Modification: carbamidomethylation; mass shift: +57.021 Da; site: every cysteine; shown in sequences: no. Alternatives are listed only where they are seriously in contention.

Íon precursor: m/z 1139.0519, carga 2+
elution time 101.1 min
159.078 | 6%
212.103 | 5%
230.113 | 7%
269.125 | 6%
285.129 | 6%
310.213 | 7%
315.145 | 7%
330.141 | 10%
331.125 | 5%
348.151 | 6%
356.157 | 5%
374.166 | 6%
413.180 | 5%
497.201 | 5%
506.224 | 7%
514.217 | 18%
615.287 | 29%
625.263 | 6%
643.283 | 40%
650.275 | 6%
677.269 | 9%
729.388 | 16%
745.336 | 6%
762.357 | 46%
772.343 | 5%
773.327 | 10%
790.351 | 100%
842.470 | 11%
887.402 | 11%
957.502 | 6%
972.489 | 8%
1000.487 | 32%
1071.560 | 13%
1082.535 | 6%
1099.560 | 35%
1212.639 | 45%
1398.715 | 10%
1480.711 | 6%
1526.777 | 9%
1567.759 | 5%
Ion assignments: int TG 159.078, int QT-H2O 212.103, int QT 230.113, int PLV 310.213, int WQ 315.145, y3-H2O 330.141, y3-NH3 331.125, y3 348.151, int QTGS 374.166, b4 506.224, a5 615.287, b5 643.283, y7 650.275, a6 762.357, b6-H2O 772.343, b6-NH3 773.327, b6 790.351, b7 887.402, a8 972.489, b8 1000.487, a9 1071.560, b9-NH3 1082.535, b9 1099.560, b10 1212.639, b11 1398.715, b12 1526.777
Top hit: LYNDHFPLVIWQTGSGTQSN - confident, 99%
Formula: C103H149N27O32 | Precursor mass error: +1.3 ppm | Intensity explained: 81% | Cleavages seen: 11 of 19 | Precursor neutral mass: 2276.089 Da | Termini: one end was not made by the enzyme

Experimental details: The sample: organism: Cuerna striata; material: spermatostyles (pooled from several males); extract: SDS-PAGE gel slice, in-gel tryptic digest; fraction: gel slice 3. Digestion: trypsin. The spectra were recorded on Orbitrap Fusion Lumos.